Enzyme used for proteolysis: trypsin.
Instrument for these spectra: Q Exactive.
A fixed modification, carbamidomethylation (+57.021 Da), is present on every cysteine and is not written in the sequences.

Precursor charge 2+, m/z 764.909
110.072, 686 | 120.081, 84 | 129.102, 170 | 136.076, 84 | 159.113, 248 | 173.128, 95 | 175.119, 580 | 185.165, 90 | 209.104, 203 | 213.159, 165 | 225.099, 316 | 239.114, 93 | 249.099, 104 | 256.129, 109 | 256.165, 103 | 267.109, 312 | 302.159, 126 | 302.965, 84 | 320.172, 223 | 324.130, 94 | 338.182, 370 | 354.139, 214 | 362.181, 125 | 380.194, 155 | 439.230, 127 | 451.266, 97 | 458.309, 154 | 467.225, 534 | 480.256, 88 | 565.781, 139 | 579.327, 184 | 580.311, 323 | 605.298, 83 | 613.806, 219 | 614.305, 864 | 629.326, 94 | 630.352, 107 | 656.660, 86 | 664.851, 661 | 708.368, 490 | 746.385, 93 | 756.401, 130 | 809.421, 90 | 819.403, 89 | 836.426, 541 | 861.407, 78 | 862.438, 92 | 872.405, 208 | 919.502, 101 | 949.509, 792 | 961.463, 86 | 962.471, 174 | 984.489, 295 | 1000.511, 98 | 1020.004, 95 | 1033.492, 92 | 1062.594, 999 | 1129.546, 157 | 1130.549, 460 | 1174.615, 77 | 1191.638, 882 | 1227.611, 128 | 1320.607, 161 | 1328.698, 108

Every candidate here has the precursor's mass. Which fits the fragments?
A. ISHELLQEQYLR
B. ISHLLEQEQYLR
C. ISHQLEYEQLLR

Which one? A, ISHELLQEQYLR. Per candidate, the matched b and y ions number 13 for A, 9 for B and 7 for C.

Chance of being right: 99%
Peak labels: 175.119 is y1, 451.266 is y3, 579.327 is y4, 708.368 is y5, 836.426 is y6, 949.509 is y7, 1062.594 is y8, 1191.638 is y9, 1328.698 is y10, 664.851 is y10++, 338.182 is b3, 467.225 is b4, 580.311 is b5, 819.403 is y6-NH3, 1174.615 is y9-NH3, 320.172 is b3-H2O, 173.128 is a2, 439.230 is a4, 756.401 is precursor-NH3++, 225.099 is internal-SH, 239.114 is internal-HE-CO, 249.099 is internal-HE-H2O, 267.109 is internal-HE, 354.139 is internal-SHE, 362.181 is internal-HEL-H2O, 380.194 is internal-HEL, 110.072 is immonium H, 136.076 is immonium Y
Probable co-eluting peptide: SVGGPPATDDGDLGIR/2 at m/z 763.87, with 458.309 is y4, 630.352 is y6, 961.463 is y9, 1129.546 is y11